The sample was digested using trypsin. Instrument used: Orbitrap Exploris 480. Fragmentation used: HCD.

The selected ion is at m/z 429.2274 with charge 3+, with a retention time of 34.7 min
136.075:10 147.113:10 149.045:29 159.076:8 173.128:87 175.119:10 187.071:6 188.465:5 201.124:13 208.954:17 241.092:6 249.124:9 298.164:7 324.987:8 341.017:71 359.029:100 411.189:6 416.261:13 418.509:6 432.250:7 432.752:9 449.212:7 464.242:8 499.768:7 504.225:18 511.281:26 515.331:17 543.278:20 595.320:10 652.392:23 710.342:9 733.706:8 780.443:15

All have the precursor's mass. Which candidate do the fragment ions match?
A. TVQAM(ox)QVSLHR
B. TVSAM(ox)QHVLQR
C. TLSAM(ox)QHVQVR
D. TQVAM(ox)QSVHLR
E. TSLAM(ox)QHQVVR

B
The b and y ion matches total 3 for A, 9 for B, 1 for C, 1 for D and 1 for E.

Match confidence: 99%
Ion assignments: 175.12 y1, 416.26 y3, 515.33 y4, 652.39 y5, 780.44 y6, 464.24 y7++, 499.77 y8++, 543.28 y9++, 201.12 b2, 432.25 y7-CH4SO++, 511.28 y9-CH4SO++, 173.13 a2